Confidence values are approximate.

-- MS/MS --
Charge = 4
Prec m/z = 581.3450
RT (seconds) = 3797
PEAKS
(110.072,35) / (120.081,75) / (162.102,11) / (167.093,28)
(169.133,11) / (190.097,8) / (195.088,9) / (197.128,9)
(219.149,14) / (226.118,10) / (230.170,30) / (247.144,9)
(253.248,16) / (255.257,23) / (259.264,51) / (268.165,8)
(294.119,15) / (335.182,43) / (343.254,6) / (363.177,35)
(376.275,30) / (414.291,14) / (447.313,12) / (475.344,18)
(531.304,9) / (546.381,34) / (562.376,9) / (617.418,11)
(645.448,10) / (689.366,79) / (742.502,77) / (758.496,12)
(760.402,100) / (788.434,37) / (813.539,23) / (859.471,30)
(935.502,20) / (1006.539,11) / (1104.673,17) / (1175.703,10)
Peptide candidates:
1) [+229.1629]-LSSGDVFVIPAGHPVAVK[+229.1629]A: 98%
Modified residues: a TMT 6/10/11-plex tag on the N-terminus and a TMT 6/10/11-plex tag on K18 | Calculated mass: 2321.3513 Da | Cleavages seen: 9 of 18 | Neutral mass: 2321.351 Da
Annotated peaks:
447.313 y2
546.381 y3
617.418 y4
813.539 y6
1175.703 y10
343.254 b1
689.366 b5
788.434 b6
935.502 b7
226.118 int(PAG)
268.165 int(PVA)
363.177 int(PAGH)
110.072 H immonium
120.081 F immonium
230.170 tag ion

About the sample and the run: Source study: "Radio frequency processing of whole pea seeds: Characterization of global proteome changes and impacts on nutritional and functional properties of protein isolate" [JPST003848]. Sample organism: Lathyrus oleraceus subsp. oleraceus. Sample details: material: seed protein isolate. Enzyme: trypsin. Instrument used: Q Exactive.